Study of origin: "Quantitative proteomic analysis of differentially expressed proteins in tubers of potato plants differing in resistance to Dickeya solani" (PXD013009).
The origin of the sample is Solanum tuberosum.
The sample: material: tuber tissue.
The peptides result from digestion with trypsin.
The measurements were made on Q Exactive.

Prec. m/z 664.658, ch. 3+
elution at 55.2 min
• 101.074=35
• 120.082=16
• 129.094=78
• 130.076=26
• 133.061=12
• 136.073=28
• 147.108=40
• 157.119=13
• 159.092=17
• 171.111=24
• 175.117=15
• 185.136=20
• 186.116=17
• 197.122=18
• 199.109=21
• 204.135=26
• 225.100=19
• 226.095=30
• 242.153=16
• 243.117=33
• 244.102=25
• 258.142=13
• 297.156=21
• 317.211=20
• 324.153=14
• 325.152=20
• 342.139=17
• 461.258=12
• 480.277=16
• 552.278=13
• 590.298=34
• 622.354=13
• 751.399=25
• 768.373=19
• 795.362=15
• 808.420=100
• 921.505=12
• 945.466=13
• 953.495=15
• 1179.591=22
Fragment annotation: 590.298 = y(10)^2+; 136.073 = Y immonium; 1179.591 = y(10); 325.152 = b(3)-17; 768.373 = y(6); 225.100 = b(2)-18; 186.116 = y(3)-18^2+; 795.362 = b(7)-18; 953.495 = y(8); 258.142 = y(2)-18; 552.278 = b(5)-18
Match: QNVIDQDPEGKYESLEK
Confidence: low
Lower-ranked matches: -